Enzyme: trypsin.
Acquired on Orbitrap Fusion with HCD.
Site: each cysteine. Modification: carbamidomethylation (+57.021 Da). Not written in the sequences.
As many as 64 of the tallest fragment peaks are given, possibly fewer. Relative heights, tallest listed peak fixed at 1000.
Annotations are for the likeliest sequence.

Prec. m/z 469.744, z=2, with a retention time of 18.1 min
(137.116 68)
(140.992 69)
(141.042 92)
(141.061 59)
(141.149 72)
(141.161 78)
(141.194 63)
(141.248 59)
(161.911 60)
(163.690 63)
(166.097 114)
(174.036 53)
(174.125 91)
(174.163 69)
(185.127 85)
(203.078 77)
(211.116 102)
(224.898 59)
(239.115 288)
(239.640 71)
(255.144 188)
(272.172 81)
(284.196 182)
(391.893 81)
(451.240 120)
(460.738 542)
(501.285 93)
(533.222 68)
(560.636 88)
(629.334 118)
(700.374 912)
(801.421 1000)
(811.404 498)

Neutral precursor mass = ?
937.473 Da, calculated as (m/z − 1.00728) × 2.

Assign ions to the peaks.
  272.172 y2 +PR
  629.334 y5 +QTQ
  700.374 y6 +A
  801.421 y7 +T
  239.115 b2 +HT
  255.144 y2-NH3
  211.116 a2
  460.738 precursor-H2O^2

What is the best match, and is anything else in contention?
HTAQTQPR (99%)